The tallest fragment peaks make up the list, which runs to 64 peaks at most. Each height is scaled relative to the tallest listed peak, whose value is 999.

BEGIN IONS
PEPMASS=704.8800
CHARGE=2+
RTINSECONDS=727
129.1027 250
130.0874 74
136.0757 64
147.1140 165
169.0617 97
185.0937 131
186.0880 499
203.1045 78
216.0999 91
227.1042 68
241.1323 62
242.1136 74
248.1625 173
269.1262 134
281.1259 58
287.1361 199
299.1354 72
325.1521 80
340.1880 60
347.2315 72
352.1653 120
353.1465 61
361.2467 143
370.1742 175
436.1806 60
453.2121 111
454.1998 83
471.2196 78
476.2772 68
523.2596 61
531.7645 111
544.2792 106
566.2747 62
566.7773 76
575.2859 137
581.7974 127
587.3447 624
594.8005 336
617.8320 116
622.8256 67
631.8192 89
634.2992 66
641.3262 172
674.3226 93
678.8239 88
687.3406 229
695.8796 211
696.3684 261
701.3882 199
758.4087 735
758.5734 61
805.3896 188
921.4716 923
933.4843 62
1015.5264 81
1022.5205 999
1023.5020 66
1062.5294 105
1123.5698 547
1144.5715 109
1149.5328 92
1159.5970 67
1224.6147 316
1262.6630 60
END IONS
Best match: RGEYEGLKESIK (confidence 0.90)
Modified residues: none | Molecular formula: C61H101N17O21 | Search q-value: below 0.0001 | Organism: Acididesulfobacillus acetoxydans
Annotated peaks: 129.1027 (y1-H2O) | 130.0874 (y1-NH3) | 136.0757 (immonium Y) | 147.1140 (y1) | 347.2315 (y3) | 476.2772 (y4) | 523.2596 (b9-NH3 2+) | 531.7645 (b9 2+) | 566.2747 (b10-H2O 2+) | 566.7773 (b10-NH3 2+) | 575.2859 (b10 2+) | 587.3447 (y5-NH3) | 617.8320 (y11-H2O 2+) | 622.8256 (b11-H2O 2+) | 631.8192 (b11 2+) | 695.8796 (prec-H2O 2+) | 696.3684 (prec-NH3 2+) | 805.3896 (b7) | 933.4843 (b8) | 1062.5294 (b9) | 1262.6630 (b11)
Looks chimeric with: ANTTTYGNPELTK, charge 2, m/z 705.35; its peaks: 186.0880 (b2) | 248.1625 (y2) | 287.1361 (b3) | 361.2467 (y3) | 701.3882 (y6) | 758.4087 (y7) | 921.4716 (y8) | 1022.5205 (y9) | 1123.5698 (y10) | 1224.6147 (y11)

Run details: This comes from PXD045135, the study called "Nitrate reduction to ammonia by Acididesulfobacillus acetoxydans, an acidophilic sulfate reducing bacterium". The sample derives from Acididesulfobacillus acetoxydans. Proteolytic enzyme: trypsin. Precursors were fragmented using HCD; instrument: Orbitrap Exploris 480.